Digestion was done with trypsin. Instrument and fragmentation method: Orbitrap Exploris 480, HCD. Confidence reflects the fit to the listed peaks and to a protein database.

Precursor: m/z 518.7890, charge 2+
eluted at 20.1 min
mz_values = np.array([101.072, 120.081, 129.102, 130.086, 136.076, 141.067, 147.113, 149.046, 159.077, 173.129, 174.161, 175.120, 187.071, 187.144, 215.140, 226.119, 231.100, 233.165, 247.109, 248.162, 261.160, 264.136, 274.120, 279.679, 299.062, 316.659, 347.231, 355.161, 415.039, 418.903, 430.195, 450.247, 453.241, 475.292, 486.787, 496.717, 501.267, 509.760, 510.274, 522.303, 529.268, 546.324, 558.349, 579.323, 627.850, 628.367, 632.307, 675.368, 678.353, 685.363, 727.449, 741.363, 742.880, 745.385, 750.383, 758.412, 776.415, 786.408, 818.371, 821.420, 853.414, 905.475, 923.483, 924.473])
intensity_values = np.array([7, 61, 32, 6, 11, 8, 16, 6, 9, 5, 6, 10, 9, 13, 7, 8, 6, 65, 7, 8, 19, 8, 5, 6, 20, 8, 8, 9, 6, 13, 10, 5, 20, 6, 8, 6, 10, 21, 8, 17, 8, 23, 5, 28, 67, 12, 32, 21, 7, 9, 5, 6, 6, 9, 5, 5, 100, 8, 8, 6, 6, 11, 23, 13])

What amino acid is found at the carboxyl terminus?
K (lysine).

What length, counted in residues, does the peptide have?
Residues: 9.

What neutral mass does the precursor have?
It comes to 1035.563 Da, via (m/z − 1.00728) × 2.

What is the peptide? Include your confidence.
LFTEAQVTK
Assignment confidence: high
Other contenders: none

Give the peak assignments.
imm Q (101.072); imm F (120.081); y1-H2O (129.102); y1-NH3 (130.086); y1 (147.113); int. TE (231.100); a2 (233.165); y2 (248.162); b2 (261.160); y3 (347.231); int. TEAQ (430.195); y8-H2O²⁺ (453.241); y4 (475.292); parent-NH3²⁺ (510.274); y5 (546.324); y6 (675.368); y7-H2O (758.412); y7 (776.415); y8-H2O (905.475); y8 (923.483)

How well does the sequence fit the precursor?
The error is +3.3 ppm relative to the theoretical m/z of 518.7873.

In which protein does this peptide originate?
Ferredoxin--NADP reductase (Celly_1975, F0RD96, Cellulophaga lytica), residues 207 to 215.